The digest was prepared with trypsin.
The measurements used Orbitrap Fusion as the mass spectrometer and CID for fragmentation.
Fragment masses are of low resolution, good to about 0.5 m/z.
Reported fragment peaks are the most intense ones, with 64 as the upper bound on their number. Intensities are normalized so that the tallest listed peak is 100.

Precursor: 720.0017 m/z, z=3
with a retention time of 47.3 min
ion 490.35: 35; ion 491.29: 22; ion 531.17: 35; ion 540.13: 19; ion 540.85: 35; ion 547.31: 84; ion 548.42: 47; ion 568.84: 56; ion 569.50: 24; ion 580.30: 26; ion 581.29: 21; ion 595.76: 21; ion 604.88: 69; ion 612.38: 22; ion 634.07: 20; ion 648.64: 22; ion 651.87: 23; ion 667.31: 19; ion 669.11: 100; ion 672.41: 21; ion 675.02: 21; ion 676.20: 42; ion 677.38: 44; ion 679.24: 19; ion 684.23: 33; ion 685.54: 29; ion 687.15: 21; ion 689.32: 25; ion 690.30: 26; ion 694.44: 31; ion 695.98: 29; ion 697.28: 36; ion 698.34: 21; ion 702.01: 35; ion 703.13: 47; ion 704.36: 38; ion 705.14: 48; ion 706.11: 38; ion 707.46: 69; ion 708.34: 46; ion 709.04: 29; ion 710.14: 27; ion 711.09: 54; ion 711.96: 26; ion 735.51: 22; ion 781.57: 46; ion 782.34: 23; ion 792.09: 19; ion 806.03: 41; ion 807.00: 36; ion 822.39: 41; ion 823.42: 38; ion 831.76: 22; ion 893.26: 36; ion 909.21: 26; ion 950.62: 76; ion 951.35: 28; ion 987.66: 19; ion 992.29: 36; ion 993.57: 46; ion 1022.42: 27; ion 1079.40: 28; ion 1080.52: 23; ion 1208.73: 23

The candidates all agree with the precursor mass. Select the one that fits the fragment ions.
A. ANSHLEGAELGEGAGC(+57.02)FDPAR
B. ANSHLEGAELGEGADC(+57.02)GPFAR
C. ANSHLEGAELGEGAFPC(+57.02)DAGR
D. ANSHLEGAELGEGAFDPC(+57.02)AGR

Option B: ANSHLEGAELGEGADC(+57.02)GPFAR.

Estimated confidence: 99%
Assignments:
- b14^2, 669.11
- y5, 547.31
- y9, 950.62
- y6, 707.46
- b12^2, 604.88
- y11^2, 568.84
- y7, 822.39
- y8, 893.26
- b20^2, 992.29
- y4, 490.35
- y10, 1079.40
- b10, 1022.42
- y6-NH3 or y13^2, 690.30
- y6-H2O, 689.32
- b12, 1208.73
- y10 iso1, 1080.52
- y10^2 or b11^2, 540.13